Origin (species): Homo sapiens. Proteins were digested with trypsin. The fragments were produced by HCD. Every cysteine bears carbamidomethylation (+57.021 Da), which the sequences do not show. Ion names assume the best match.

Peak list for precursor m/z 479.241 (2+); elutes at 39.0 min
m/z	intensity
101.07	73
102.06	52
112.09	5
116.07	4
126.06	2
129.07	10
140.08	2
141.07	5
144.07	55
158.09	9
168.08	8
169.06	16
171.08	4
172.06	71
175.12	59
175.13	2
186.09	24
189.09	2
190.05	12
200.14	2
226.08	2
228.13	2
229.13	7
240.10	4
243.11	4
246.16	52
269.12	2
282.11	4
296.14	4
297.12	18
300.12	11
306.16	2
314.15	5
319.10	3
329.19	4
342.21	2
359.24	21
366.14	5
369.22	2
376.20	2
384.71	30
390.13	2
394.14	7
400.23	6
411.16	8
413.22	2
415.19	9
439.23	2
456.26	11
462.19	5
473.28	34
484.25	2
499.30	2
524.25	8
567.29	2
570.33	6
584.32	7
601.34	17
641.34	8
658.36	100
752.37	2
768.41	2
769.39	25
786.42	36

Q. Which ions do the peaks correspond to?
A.
| m/z | ion |
|---|---|
| 658.36 | y6 |
| 101.07 | Q immonium |
| 172.06 | b1 |
| 175.12 | y1 |
| 144.07 | a1 |
| 102.06 | E immonium |
| 246.16 | y2 |
| 786.42 | y7 |
| 473.28 | y4 |
| 769.39 | y7-NH3 |
| 186.09 | internal QG |
| 359.24 | y3 |
| 601.34 | y5 |
| 456.26 | y4-NH3 |
| 300.12 | b2 |
| 158.09 | y1-NH3 |
| 641.34 | y6-NH3 |
| 229.13 | y2-NH3 |
| 314.15 | internal QGQ |
| 112.09 | R-NH3 immonium |
| 282.11 | b2-H2O |
| 243.11 | internal QN |
| 200.14 | internal NL-CO |
| 228.13 | internal NL |
| 413.22 | internal GQNL |
| 342.21 | y3-NH3 |

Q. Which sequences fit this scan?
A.
1. (ac)-EQGQNLAR (99%)

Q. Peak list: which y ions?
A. y1, y2, y3, y4, y5, y6 and y7.